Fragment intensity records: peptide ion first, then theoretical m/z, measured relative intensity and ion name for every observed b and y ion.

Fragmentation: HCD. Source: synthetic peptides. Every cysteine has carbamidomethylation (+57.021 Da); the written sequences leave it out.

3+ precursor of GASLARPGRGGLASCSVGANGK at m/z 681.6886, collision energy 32
147.113 : 44% <y1>, 204.134 : 89% <y2>
318.177 : 45% <y3>, 446.236 : 20% <y5>
556.320 : 20% <b6>, 706.365 : 25% <b15++>
744.373 : 27% <y16++>, 749.881 : 54% <b16++>
799.415 : 61% <b17++>, 827.926 : 97% <b18++>
863.444 : 89% <b19++>, 920.466 : 100% <b20++>
948.977 : 52% <b21++>, 958.000 : 59% <y20++>

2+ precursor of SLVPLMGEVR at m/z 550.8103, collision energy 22
175.119 : 1% <y1>, 201.123 : 45% <b2>
274.187 : 1% <y2>, 300.192 : 33% <b3>
397.245 : 1% <b4>, 401.218 : 94% <y7++>
403.230 : 1% <y3>, 450.752 : 26% <y8++>
460.251 : 4% <y4>, 510.329 : 1% <b5>
591.292 : 5% <y5>, 641.369 : 2% <b6>
704.376 : 2% <y6>, 801.429 : 100% <y7>
827.433 : 1% <b8>, 900.497 : 8% <y8>

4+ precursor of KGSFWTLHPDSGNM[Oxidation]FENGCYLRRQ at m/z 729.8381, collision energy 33
147.076 : 28% <y1>, 186.124 : 17% <b2>
273.156 : 6% <b3>, 286.685 : 2% <y4++>
303.178 : 8% <y2>, 420.224 : 6% <b4>
448.232 : 3% <y6++>, 476.743 : 8% <y7++>
479.251 : 34% <b8++>, 525.573 : 4% <b14+++>
533.764 : 35% <y8++>, 535.242 : 2% <y12+++>
585.291 : 11% <b10++>, 598.285 : 13% <y9++>
606.303 : 10% <b5>, 628.807 : 3% <b11++>
653.953 : 66% <y16+++>, 657.317 : 5% <b12++>
671.820 : 23% <y10++>, 699.639 : 13% <y17+++>
707.351 : 19% <b6>, 714.339 : 88% <b13++>
745.337 : 8% <y11++>, 771.016 : 4% <y19+++>
787.856 : 3% <b14++>, 820.435 : 69% <b7>
830.870 : 10% <y13++>, 833.043 : 6% <y20+++>
861.391 : 7% <b15++>, 874.386 : 54% <y14++>
882.065 : 4% <y21+++>, 911.076 : 7% <y22+++>
924.092 : 4% <b23+++>, 925.912 : 4% <b16++>
930.083 : 19% <y23+++>, 931.899 : 29% <y15++>
957.494 : 46% <b8>, 980.425 : 100% <y16++>
1048.955 : 11% <y17++>, 1105.497 : 5% <y18++>
1156.021 : 5% <y19++>

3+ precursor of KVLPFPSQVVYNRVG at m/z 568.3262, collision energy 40
175.108 : 1% <y2>, 228.171 : 2% <b2>
304.661 : 1% <y5++>, 331.209 : 6% <y3>
341.255 : 23% <b3>, 354.195 : 1% <y6++>
385.234 : 1% <b7++>, 438.307 : 8% <b4>
445.252 : 28% <y4>, 511.275 : 2% <y9++>
559.801 : 1% <y10++>, 585.376 : 49% <b5>
608.315 : 100% <y5>, 707.383 : 83% <y6>
769.461 : 6% <b7>, 806.452 : 40% <y7>
897.519 : 16% <b8>, 934.510 : 10% <y8>
996.588 : 5% <b9>, 1021.543 : 10% <y9>
1118.595 : 5% <y10>

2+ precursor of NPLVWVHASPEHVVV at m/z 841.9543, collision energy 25
118.086 : 4% <y1>, 212.103 : 6% <b2>
325.187 : 22% <b3>, 424.255 : 26% <b4>
453.282 : 9% <y4>, 610.335 : 11% <b5>
679.377 : 11% <y6>, 679.864 : 5% <y12++>
684.346 : 71% <b12++>, 709.403 : 9% <b6>
733.881 : 100% <b13++>, 766.409 : 11% <y7>
783.415 : 72% <b14++>, 784.933 : 7% <y14++>
837.446 : 7% <y8>, 846.462 : 5% <b7>
917.499 : 10% <b8>, 974.505 : 19% <y9>
1004.531 : 13% <b9>, 1073.574 : 10% <y10>
1230.627 : 7% <b11>, 1259.653 : 20% <y11>
1358.722 : 8% <y12>, 1367.686 : 3% <b12>

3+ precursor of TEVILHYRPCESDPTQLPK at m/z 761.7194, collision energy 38
147.113 : 19% <y1>, 231.098 : 100% <b2>
244.166 : 85% <y2>, 330.166 : 53% <b3>
342.208 : 2% <y6++>, 357.250 : 9% <y3>
443.250 : 11% <b4>, 556.334 : 2% <b5>
636.300 : 3% <y11++>, 683.409 : 14% <y6>
693.393 : 2% <b6>, 795.883 : 2% <y13++>
800.875 : 14% <b13++>, 849.401 : 3% <b14++>
856.456 : 2% <b7>, 864.412 : 4% <y14++>
899.925 : 1% <b15++>, 920.954 : 3% <y15++>
977.496 : 2% <y16++>, 1012.557 : 3% <b8>
1271.594 : 11% <y11>, 1600.742 : 3% <b13>

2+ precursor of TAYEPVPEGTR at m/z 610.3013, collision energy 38
173.092 : 25% <b2>, 175.119 : 35% <y1>
280.145 : 5% <y5++>, 333.188 : 9% <y3>
336.155 : 11% <b3>, 559.283 : 44% <y5>
658.352 : 4% <y6>, 755.405 : 100% <y7>
884.447 : 12% <y8>, 1047.510 : 11% <y9>

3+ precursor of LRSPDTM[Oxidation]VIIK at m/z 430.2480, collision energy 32
147.113 : 63% <y1>, 179.116 : 3% <b3++>
227.642 : 2% <b4++>, 260.197 : 60% <y2>
270.192 : 19% <b2>, 285.156 : 8% <b5++>
335.680 : 11% <b6++>, 357.224 : 32% <b3>
360.720 : 2% <y6++>, 373.281 : 32% <y3>
409.197 : 5% <b7++>, 418.233 : 2% <y7++>
472.349 : 46% <y4>, 569.304 : 100% <b5>
588.326 : 3% <y10++>, 619.385 : 16% <y5>
670.352 : 31% <b6>, 720.432 : 7% <y6>
817.387 : 19% <b7>, 835.459 : 4% <y7>
916.456 : 9% <b8>, 1029.540 : 4% <b9>

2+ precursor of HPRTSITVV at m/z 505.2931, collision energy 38
118.086 : 43% <y1>, 217.155 : 37% <y2>
235.119 : 18% <b2>, 290.154 : 44% <b5++>
346.696 : 34% <b6++>, 391.220 : 5% <b3>
397.219 : 57% <b7++>, 446.754 : 5% <b8++>
492.268 : 2% <b4>, 579.300 : 42% <b5>
692.384 : 68% <b6>, 793.432 : 79% <b7>
872.520 : 100% <y8>, 892.500 : 21% <b8>